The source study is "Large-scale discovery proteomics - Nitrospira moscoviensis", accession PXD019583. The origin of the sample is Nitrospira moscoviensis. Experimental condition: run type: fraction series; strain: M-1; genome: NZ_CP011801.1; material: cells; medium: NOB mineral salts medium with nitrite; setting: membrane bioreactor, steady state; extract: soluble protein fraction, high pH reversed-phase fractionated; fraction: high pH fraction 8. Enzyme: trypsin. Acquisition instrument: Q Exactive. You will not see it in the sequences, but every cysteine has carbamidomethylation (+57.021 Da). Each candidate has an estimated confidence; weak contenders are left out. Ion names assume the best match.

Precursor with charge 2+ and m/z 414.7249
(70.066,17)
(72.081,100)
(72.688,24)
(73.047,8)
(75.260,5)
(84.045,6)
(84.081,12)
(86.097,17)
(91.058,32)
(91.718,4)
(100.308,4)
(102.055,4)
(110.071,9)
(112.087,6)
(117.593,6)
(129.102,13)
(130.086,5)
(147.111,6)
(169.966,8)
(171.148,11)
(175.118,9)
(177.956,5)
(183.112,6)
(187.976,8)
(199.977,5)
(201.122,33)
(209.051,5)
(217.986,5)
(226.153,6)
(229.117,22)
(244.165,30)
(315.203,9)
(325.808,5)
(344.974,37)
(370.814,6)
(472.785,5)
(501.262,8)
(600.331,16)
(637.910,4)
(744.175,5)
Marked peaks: y1 +K (147.111); y2 +P (244.165); y3 +A (315.203); y5 +EG (501.262); y6 +V (600.331); b2 +DL (229.117); y1-H2O (129.102); y1-NH3 (130.086); y2-H2O (226.153); a2 (201.122); P immonium (70.066); V immonium (72.081); E-H2O immonium (84.045); K-NH3 immonium (84.081); L/I immonium (86.097); E immonium (102.055)
Likeliest peptide: DLVEGAPK (tentative); or VEVGEAPK (tentative)
The evidence is split between these peptides.